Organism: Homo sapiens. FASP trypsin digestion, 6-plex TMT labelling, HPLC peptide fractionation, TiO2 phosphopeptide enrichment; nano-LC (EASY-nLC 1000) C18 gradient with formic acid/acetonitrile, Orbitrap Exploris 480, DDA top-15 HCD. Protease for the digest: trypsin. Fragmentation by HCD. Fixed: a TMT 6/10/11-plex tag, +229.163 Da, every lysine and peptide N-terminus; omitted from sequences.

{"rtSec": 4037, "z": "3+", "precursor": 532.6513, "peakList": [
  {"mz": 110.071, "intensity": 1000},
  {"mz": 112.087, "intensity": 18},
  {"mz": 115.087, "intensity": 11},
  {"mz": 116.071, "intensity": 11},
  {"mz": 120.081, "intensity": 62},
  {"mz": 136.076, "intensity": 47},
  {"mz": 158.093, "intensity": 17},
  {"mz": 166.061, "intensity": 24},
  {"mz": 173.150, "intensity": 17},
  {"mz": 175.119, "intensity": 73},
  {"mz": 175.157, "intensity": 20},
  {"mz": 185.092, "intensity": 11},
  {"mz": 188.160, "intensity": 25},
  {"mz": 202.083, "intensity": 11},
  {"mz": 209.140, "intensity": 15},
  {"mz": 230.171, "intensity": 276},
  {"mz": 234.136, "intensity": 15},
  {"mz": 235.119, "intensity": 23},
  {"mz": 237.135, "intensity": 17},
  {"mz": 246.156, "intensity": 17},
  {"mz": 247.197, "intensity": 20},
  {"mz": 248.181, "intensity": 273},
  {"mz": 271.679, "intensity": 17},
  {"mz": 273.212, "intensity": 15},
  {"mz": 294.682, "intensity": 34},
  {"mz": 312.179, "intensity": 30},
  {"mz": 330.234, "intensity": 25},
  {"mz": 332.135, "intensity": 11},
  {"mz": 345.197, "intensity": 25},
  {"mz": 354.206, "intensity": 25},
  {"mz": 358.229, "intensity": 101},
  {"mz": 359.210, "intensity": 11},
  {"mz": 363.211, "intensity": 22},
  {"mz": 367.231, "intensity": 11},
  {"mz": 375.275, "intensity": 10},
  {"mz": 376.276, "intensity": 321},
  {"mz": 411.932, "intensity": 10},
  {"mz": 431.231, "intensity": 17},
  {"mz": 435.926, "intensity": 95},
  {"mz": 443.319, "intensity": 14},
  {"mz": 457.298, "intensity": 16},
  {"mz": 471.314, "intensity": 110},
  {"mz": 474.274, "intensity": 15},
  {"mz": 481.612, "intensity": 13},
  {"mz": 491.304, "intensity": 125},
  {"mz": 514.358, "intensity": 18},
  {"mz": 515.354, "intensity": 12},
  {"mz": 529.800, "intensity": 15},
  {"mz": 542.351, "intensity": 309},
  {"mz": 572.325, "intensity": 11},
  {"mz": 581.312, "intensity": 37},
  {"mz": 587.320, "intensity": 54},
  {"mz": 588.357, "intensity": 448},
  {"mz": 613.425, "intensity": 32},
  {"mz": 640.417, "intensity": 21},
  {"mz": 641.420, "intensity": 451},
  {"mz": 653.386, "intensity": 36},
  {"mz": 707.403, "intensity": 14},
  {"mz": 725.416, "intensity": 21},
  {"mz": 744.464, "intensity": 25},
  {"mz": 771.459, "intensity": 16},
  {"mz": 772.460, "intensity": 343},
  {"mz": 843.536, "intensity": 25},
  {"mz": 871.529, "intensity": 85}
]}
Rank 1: QLAVMVHPDK
Chance of being right: 99%
Mods: only the fixed ones; Precursor error: +3.1 ppm; Explained intensity: 77%; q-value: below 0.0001; Order not fixed by the main ion series: none
Interpreted peaks: 110.071 immonium H | 209.140 VH-CO internal | 230.171 intact tag | 235.119 HP internal | 237.135 VH internal | 246.156 y2++ | 294.682 y3++ | 330.234 a1 | 354.206 y4-H2O++ | 358.229 b1 | 363.211 y4++ | 376.276 y1 | 443.319 a2 | 471.314 b2 | 474.274 y2-NH3 | 491.304 y2 | 514.358 a3 | 542.351 b3 | 588.357 y3 | 613.425 a4 | 641.420 b4 | 707.403 y4-H2O | 725.416 y4 | 744.464 a5 | 772.460 b5 | 843.536 a6 | 871.529 b6